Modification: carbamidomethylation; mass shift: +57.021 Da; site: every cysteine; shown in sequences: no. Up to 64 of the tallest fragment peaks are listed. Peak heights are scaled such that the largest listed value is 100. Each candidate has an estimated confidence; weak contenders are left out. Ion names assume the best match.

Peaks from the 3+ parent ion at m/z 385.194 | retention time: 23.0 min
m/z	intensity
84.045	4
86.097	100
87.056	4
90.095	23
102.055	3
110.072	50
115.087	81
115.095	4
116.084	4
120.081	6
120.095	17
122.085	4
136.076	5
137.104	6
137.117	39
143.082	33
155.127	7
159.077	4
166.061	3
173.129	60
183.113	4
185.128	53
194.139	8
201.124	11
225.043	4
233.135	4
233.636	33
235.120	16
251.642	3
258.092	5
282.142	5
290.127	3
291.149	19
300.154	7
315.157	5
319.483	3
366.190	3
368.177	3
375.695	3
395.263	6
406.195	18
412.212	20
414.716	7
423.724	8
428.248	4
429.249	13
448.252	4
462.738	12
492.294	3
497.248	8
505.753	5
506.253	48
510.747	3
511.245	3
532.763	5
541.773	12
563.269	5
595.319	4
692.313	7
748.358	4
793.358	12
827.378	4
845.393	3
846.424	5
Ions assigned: {"Imm-L/I": 86.097, "a2": 115.087, "int. SL-28": 173.129, "y1": 185.128, "y8^2": 506.253, "b2": 143.082, "y3^2": 233.636, "y4^2": 291.149, "y6^2": 406.195, "y9^2": 541.773, "y7^2": 462.738, "int. SL": 201.124, "y8-18^2": 497.248, "y2": 300.154, "y9-18^2": 532.763, "y2-18": 282.142, "int. SL-18": 183.113, "y3-18": 448.252, "int. AS": 159.077, "Imm-E-18": 84.045, "Imm-E": 102.055}
Potential peptides:
- AASLTEDR[Label:13C(6)15N(4)]DR[Label:13C(6)15N(4)]: 99%
Monoisotopic mass: 1152.5638 Da
Backbone bonds with an ion: 8 of 9
Source protein: Eukaryotic translation initiation factor 4 gamma 1 (EIF4G1, Q04637)

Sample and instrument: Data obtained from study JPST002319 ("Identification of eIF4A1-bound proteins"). The sample under study is from Homo sapiens. Sample conditions: strain: HEK293; material: cells; extract: streptavidin pulldown; silac mix: light naive cells vs heavy SBP-tagged eIF4A1-expressing cells. Proteins were proteolysed with trypsin. The mass spectrometer was Q Exactive.